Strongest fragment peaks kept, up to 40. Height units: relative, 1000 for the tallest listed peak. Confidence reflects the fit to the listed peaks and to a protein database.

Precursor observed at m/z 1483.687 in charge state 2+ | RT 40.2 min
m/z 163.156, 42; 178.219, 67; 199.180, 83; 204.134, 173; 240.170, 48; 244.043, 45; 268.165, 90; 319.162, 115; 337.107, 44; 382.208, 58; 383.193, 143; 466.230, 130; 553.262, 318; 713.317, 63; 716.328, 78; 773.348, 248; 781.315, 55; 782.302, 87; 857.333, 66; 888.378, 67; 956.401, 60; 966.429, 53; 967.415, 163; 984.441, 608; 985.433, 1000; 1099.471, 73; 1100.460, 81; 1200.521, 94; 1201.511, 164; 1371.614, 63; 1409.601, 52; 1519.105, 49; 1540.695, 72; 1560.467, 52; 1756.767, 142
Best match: IIPGLNAGSDENQNTQITDPN(+0.98)GYSFDGK, 65%; or IIPGLN(+0.98)AGSDENQNTQITDPNGYSFDGK, 5%
The doubt is over which residue is modified.
Precursor neutral mass: 2965.359 Da
Assigned peaks, assuming the first: y9 at 985.433 | y5 at 553.262 | y7 at 773.348 | y2 at 204.134 | y11 at 1201.511 | y9-H2O at 967.415 | y4 at 466.230 | y3 at 319.162 | internal IPG at 268.165 | a2 at 199.180 | y10 at 1100.460 | y6 at 716.328 | y8 at 888.378 | internal PGLN at 382.208

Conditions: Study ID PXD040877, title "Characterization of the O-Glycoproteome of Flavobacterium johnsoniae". Species of origin: Flavobacterium johnsoniae UW101. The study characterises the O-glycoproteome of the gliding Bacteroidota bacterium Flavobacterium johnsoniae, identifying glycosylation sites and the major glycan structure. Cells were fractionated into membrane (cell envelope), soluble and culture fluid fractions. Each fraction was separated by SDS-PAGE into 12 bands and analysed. Enzyme: trypsin. The instrument in this experiment was Orbitrap Fusion Lumos.